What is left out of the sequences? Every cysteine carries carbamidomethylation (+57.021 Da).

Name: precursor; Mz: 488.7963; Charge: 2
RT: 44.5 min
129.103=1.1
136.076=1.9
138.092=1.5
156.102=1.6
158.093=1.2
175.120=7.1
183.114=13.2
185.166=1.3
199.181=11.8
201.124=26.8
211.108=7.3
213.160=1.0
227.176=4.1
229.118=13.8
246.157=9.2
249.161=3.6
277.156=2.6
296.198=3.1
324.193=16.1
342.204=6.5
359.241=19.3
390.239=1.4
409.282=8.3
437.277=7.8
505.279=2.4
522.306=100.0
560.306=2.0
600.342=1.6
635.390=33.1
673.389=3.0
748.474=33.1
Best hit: Q(+0.98)VLIYLAR, 99%
PTMs: deamidation on Q1
Formula: C46H77N11O12
Theoretical neutral mass: 975.5753 Da
Precursor error: +2.8 ppm
Bond coverage: 6 of 7
From protein: Carboxypeptidase D (CPD, O75976)
Taxon: Homo sapiens
Measured neutral mass: 975.578 Da
Residues whose order the peaks leave open: Q1-V2
Annotation: 175.120 is y1; 246.157 is y2; 359.241 is y3; 522.306 is y4; 635.390 is y5; 748.474 is y6; 229.118 is b2; 342.204 is b3; 158.093 is y1-NH3; 505.279 is y4-NH3; 211.108 is b2-H2O; 324.193 is b3-H2O; 437.277 is b4-H2O; 600.342 is b5-H2O; 201.124 is a2; 185.166 is int. VL-CO; 199.181 is int. LI-CO; 213.160 is int. VL; 227.176 is int. LI; 249.161 is int. IY-CO; 277.156 is int. IY; 390.239 is int. LIY; 136.076 is Imm-Y

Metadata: Sample species: Homo sapiens. Protease for the digest: trypsin. Peptides were fragmented with HCD.